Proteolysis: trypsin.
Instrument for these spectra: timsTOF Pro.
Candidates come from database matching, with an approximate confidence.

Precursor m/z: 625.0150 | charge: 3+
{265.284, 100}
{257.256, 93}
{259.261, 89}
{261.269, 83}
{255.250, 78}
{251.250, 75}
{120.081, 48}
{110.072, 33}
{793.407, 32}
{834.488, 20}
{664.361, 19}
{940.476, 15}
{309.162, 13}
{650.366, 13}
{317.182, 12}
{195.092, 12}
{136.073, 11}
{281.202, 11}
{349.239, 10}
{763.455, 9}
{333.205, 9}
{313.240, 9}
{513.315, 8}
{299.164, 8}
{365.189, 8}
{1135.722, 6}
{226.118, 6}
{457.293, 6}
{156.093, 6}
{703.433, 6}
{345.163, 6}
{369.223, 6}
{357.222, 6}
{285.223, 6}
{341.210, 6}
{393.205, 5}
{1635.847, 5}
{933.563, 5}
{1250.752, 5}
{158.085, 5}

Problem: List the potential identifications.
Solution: (tmtpro)-MLDEFVALHGPALR
Probability correct: 0.99

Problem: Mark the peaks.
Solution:
imm(F) 120.081
imm(H) 110.072
b4 793.407
y8 834.488
b3 664.361
b5 940.476
y6 650.366
y6-NH3 2+ 317.182
y7 763.455
y5 513.315
int(GPA) 226.118
y9 933.563

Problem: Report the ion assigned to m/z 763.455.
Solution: Ion: y7. m/z: 763.455. Corresponds to the last 7 residues (LHGPALR), charge 1+.

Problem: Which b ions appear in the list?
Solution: b3, b4 and b5.

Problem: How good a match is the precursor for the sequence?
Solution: Theoretical m/z 625.0157; mass error -1.1 ppm.

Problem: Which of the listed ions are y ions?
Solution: y5, y6, y7, y8 and y9.